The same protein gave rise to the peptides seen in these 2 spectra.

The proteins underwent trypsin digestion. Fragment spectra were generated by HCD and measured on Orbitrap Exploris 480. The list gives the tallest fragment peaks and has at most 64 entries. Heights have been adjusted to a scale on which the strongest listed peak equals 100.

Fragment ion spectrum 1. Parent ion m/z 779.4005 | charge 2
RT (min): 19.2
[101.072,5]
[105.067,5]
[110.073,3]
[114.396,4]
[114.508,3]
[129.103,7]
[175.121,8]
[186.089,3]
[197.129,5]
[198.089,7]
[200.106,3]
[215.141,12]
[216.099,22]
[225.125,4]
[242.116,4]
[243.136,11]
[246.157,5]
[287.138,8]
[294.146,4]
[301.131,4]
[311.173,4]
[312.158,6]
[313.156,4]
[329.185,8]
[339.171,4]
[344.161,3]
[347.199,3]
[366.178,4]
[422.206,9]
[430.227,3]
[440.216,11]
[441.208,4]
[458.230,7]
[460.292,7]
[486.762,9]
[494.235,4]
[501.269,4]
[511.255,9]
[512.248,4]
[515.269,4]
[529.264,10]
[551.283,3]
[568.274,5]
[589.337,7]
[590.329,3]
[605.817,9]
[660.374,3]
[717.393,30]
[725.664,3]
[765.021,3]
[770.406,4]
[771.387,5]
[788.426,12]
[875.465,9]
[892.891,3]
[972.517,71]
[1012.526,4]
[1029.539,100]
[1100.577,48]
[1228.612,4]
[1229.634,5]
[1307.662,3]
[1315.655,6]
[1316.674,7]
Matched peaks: y1 175.121, y2 246.157, y4 460.292, y5 589.337, y6 660.374, y7 717.393, y8 788.426, y9 875.465, y10 972.517, y10^2 486.762, y11 1029.539, y11^2 515.269, y12 1100.577, y13 1228.612, y14 1315.655, b2 243.136, b4 458.230, b5 529.264, y11-NH3 1012.526, y13-H2O^2 605.817, b2-H2O 225.125, b3-H2O 312.158, b4-H2O 440.216, b4-NH3 441.208, b5-H2O 511.255, b5-NH3 512.248, b6-H2O 568.274, a2 215.141, a5 501.269, prec-H2O^2 770.406, internal-SQ-H2O 198.089, internal-QA 200.106, internal-SQ 216.099, internal-GPS 242.116, internal-SQA 287.138, internal-LSQ-H2O 311.173, internal-LSQ 329.185, internal-SQAG 344.161, imm Q 101.072
Best match: ELSQAGPSAGAETLAR (0.99)

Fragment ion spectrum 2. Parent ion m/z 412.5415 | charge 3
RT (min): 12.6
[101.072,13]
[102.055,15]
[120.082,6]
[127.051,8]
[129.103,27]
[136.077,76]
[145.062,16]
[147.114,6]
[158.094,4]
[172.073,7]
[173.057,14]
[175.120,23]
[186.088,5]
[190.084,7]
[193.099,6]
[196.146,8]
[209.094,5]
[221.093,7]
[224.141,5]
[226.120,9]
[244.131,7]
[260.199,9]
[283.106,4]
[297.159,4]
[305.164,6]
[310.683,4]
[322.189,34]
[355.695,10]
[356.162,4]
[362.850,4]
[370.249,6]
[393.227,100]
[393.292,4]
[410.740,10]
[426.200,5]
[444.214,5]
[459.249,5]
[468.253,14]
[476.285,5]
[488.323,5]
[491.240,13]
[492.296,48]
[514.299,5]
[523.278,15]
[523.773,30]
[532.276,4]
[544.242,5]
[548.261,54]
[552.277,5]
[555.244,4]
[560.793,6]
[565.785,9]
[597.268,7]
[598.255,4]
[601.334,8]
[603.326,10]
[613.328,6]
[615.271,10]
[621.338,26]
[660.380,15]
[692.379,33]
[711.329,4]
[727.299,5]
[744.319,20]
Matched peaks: y1 175.120, y2 322.189, y3 393.227, y4 492.296, y5 621.338, y6 692.379, y7^2 410.740, y8^2 468.253, y10^2 560.793, b2 173.057, b5 544.242, b6 615.271, b7 744.319, y1-NH3 158.094, y2-NH3 305.164, y5-H2O 603.326, y8-H2O^2 459.249, y9-H2O^2 523.278, y9-NH3^2 523.773, y10-NH3^2 552.277, b3-H2O 283.106, b6-H2O 597.268, b6-NH3 598.255, b7-NH3 727.299, a2 145.062, internal-GQ 186.088, internal-DK 244.131, internal-DKAE 444.214, imm Q 101.072, imm E 102.055, imm F 120.082
Best match: DGQDKAEVAFR (0.99)

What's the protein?
Uncharacterized protein (C3Y92_04460, A0A4P6HQ51, Solidesulfovibrio carbinolicus).

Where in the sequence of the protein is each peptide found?
ELSQAGPSAGAETLAR (59-74), DGQDKAEVAFR (82-92).

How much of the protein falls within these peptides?
27 of 240 residues; coverage 11%.